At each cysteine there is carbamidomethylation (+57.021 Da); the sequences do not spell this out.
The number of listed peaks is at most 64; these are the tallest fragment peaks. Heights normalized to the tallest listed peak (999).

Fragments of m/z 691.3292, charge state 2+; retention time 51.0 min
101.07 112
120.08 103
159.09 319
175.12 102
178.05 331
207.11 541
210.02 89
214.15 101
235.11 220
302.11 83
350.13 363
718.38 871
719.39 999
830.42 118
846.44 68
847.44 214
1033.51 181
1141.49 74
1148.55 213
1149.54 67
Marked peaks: 101.07 [Q immonium]; 120.08 [F immonium]; 159.09 [W immonium]; 175.12 [y1]; 207.11 [a2]; 235.11 [b2]; 302.11 [int DW]; 350.13 [b3]; 718.38 [y6]; 846.44 [y7]
Best hit: SFDWQPLGFER, probability 0.99
Mods: none
Chemical formula: C65H88N16O18
Calculated monoisotopic mass: 1380.6463 Da
Error: -1.7 ppm
Intensity explained: 54%
Cleavages seen: 5 of 10
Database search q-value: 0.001
Protein match: Peptidase (RAM_47415, A0A9R0P7U6)
Protein positions: 263-273

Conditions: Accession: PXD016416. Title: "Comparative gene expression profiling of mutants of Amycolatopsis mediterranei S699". The sample is from Amycolatopsis mediterranei S699. Sample conditions: material: cells. The digestion used trypsin. The measurements were made on Q Exactive.